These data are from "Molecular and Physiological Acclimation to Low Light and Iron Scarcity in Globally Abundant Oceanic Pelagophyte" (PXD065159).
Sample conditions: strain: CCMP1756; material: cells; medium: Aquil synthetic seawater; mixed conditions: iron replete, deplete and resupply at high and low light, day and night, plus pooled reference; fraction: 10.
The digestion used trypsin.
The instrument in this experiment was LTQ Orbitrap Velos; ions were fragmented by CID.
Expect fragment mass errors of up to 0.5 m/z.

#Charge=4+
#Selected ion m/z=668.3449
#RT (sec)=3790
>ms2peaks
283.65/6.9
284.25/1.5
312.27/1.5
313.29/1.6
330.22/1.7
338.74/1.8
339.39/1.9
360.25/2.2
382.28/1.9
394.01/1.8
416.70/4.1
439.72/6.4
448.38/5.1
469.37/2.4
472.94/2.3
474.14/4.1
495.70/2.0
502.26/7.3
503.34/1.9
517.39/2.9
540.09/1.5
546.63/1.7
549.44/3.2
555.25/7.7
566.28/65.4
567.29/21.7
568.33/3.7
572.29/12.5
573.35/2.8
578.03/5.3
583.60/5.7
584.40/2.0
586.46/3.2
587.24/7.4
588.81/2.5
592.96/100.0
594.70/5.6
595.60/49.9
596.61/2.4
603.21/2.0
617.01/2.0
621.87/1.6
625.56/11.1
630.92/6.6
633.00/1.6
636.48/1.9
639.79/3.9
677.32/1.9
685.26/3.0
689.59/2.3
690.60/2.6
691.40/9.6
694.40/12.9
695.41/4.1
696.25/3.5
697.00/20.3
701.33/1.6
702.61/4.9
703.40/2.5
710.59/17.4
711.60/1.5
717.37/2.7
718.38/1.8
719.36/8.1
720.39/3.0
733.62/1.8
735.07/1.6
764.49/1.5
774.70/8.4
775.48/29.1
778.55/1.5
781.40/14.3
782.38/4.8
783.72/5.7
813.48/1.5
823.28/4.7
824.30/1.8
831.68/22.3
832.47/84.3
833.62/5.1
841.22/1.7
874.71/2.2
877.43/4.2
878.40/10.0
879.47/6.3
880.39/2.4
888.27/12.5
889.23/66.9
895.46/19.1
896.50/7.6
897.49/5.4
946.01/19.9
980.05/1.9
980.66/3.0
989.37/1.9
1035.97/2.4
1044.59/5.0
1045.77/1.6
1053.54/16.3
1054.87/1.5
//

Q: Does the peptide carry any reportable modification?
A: Yes - a TMT 6/10/11-plex tag on the N-terminus, a TMT 6/10/11-plex tag on K7 and oxidation on M18.

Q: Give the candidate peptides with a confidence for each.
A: [TMT6plex]-GGLDFLK[TMT6plex]DDENINSQPFM[Oxidation]R, 99%

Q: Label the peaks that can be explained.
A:
832.47 b_6
566.28 y_4
595.60 b_7^2+
567.29 y_4 isotope
895.46 y_7
710.59 b_9^2+
1053.54 b_15^2+
781.40 y_6
694.40 y_5
572.29 b_4
888.27 b_12^2+
878.40 y_7-17
691.40 a_5
774.70 b_10^2+
719.36 b_5
896.50 y_7 isotope
833.62 b_6 isotope
782.38 y_6 isotope
877.43 y_7-18
695.41 y_5 isotope
720.39 b_5 isotope
573.35 b_4 isotope
469.37 y_3